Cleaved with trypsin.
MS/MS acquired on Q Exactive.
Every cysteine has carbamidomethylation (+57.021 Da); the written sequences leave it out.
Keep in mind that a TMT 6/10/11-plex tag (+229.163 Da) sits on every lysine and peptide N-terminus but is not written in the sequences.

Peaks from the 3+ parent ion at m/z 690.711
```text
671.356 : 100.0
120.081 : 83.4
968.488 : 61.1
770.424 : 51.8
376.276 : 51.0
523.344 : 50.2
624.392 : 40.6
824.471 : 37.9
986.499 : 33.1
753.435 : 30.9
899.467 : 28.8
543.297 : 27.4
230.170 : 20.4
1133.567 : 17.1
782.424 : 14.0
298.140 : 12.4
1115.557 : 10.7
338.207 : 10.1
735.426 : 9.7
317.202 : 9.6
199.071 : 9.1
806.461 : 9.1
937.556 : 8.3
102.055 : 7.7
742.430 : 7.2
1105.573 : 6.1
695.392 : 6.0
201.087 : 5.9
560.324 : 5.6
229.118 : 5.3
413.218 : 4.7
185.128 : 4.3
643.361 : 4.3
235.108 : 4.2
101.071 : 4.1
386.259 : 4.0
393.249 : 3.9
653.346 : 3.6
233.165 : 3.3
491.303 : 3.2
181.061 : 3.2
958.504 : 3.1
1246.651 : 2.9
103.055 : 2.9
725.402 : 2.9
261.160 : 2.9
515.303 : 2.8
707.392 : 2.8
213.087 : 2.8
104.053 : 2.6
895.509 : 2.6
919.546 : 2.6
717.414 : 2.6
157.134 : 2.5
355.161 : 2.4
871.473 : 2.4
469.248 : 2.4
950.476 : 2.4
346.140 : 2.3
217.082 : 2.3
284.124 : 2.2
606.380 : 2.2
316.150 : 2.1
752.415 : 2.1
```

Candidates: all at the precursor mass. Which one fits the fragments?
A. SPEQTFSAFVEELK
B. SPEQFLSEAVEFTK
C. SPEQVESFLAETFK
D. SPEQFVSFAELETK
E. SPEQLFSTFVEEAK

C, SPEQVESFLAETFK. b and y ions with a match: 4 for A, 6 for B, 14 for C, 5 for D and 4 for E.

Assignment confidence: firm
Ion assignments: y1 +K (376.276), y2 +F (523.344), y3 +T (624.392), y4 +E (753.435), y5 +A (824.471), y6 +L (937.556), b1 +S (317.202), b3 +PE (543.297), b4 +Q (671.356), b5 +V (770.424), b6 +E (899.467), b7 +S (986.499), b8 +F (1133.567), b9 +L (1246.651), y3-18 (606.380), y4-18 (735.426), y5-18 (806.461), y6-18 (919.546), b4-18 (653.346), b5-18 (752.415), b7-18 (968.488), b8-18 (1115.557), a2 (386.259), a3 (515.303), a4 (643.361), a5 (742.430), a6 (871.473), a7 (958.504), a8 (1105.573), internal LA-28 (157.134), internal LA (185.128), internal ES-18 (199.071), internal AE (201.087), internal ES (217.082), internal VE (229.118), internal FL-28 (233.165), internal SF (235.108), internal FL (261.160), internal VES-18 (298.140), internal VES (316.150), internal PEQ (355.161), Q immonium (101.071), E immonium (102.055), F immonium (120.081), intact tag (230.170)